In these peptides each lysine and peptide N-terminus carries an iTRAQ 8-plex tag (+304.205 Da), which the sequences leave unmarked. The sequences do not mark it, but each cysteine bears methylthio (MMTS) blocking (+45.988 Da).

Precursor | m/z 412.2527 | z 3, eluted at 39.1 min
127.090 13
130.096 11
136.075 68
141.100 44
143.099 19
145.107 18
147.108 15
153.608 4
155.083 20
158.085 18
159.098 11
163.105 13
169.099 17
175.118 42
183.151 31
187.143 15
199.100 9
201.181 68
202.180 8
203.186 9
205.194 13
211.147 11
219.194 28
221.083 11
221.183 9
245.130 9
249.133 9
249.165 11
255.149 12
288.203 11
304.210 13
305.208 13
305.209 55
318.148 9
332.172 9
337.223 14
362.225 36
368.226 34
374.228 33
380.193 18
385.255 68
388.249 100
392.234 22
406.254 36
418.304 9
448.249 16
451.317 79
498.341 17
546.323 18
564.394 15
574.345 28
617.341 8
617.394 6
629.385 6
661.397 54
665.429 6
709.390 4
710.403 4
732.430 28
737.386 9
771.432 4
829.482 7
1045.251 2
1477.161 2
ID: TPAYIPIR (prob. 99%)
Mass error: -2.1 ppm
Observed mass: 1233.736 Da
Order not fixed by the main ion series: none
Peak assignments:
127.090 13 unknown
130.096 11 unknown
136.075 68 immonium Y
141.100 44 unknown
143.099 19 unknown
145.107 18 unknown
147.108 15 unknown
153.608 4 unknown
155.083 20 unknown
158.085 18 unknown
159.098 11 unknown
163.105 13 unknown
169.099 17 unknown
175.118 42 y1
183.151 31 unknown
187.143 15 unknown
199.100 9 unknown
201.181 68 unknown
202.180 8 unknown
203.186 9 unknown
205.194 13 unknown
211.147 11 unknown
219.194 28 unknown
221.083 11 unknown
221.183 9 unknown
245.130 9 unknown
249.133 9 unknown
249.165 11 unknown
255.149 12 unknown
288.203 11 y2
304.210 13 unknown
305.208 13 unknown
305.209 55 tag ion
318.148 9 unknown
332.172 9 unknown
337.223 14 unknown
362.225 36 unknown
368.226 34 y3-NH3
374.228 33 unknown
380.193 18 unknown
385.255 68 y3
388.249 100 unknown
392.234 22 unknown
406.254 36 b1
418.304 9 unknown
448.249 16 unknown
451.317 79 unknown
498.341 17 y4
546.323 18 unknown
564.394 15 unknown
574.345 28 b3
617.341 8 unknown
617.394 6 unknown
629.385 6 unknown
661.397 54 y5
665.429 6 unknown
709.390 4 unknown
710.403 4 unknown
732.430 28 y6
737.386 9 unknown
771.432 4 unknown
829.482 7 y7
1045.251 2 unknown
1477.161 2 unknown

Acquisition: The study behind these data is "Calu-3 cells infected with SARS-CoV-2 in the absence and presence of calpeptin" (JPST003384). The origin of the sample is Homo sapiens. Conditions of this sample: strain: Calu-3; material: cells. Digestion of the proteins employed trypsin. Spectrometer: TripleTOF 5600.